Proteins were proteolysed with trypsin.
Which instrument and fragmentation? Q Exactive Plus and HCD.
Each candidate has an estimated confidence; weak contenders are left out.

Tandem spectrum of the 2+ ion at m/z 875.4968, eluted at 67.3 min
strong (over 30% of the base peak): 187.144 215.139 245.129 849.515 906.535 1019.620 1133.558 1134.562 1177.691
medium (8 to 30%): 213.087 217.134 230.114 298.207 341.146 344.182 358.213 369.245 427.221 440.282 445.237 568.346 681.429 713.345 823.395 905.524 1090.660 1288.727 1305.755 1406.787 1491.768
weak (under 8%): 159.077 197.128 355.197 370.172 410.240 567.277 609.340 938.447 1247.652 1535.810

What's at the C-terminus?
K, lysine.

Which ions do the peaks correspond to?
y2 +FK(+4) 298.21; y3 +A 369.25; y4 +A 440.28; y5 +Q 568.35; y6 +L 681.43; y8 +PA 849.52; y9 +G 906.54; y10 +L 1019.62; y11 +A 1090.66; y12 +S 1177.69; y13 +Q 1305.76; y14 +T 1406.79; b2 +TL 215.14; b3 +E 344.18; y13-NH3 1288.73; b2-H2O 197.13; b4-H2O 427.22; b7-H2O 713.35; a2 187.14; int(SA) 159.08; int(TQ) 230.11; int(PALQ) 410.24

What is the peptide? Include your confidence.
TLETQSALGPALQAAFK(+4), 90%

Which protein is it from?
Protein transport protein Sec24A (SEC24A, O95486), residues 609 to 625.

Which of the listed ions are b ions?
b2 and b3.

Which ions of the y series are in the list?
y2, y3, y4, y5, y6, y8, y9, y10, y11, y12, y13 and y14.

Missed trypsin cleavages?
None were missed.